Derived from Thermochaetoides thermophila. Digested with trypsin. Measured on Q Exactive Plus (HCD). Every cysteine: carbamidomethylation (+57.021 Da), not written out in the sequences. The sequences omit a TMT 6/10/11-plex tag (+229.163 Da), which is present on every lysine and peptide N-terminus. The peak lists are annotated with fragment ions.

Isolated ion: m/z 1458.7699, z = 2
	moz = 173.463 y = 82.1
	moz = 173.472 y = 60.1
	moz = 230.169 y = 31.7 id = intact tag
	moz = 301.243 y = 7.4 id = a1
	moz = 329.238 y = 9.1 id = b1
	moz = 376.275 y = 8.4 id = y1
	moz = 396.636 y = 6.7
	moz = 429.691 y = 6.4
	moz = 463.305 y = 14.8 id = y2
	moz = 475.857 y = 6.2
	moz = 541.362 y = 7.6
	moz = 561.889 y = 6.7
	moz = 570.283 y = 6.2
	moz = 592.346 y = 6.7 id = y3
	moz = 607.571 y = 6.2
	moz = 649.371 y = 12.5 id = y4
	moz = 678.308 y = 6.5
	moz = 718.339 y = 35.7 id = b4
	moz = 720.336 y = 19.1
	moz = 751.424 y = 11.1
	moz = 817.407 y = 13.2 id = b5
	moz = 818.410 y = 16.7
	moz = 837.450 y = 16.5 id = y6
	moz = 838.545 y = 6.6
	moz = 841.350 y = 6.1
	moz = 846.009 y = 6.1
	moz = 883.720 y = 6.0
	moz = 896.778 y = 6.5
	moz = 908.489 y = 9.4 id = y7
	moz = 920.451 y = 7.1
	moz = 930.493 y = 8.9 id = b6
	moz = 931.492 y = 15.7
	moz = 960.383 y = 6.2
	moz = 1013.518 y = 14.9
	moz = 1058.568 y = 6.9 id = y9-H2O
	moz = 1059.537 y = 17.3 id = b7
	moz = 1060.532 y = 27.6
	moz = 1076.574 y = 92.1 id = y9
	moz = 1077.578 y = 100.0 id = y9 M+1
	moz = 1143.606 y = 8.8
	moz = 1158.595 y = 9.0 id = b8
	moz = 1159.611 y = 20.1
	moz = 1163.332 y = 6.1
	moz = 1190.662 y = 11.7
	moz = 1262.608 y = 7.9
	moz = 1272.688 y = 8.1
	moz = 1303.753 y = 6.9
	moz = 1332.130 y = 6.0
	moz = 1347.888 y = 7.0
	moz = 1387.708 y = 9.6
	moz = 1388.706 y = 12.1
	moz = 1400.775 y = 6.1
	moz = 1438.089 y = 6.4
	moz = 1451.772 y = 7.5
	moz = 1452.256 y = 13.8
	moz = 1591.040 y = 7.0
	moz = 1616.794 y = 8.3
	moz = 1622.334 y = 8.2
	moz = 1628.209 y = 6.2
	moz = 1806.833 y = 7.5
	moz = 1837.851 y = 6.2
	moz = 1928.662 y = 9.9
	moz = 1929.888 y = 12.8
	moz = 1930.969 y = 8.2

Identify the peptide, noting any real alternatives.
  VCNDVLEVLDNNLIPAASTGESK (prob. 0.99)

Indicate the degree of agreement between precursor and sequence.
The error is -2.2 ppm, given a calculated m/z of 1458.7731.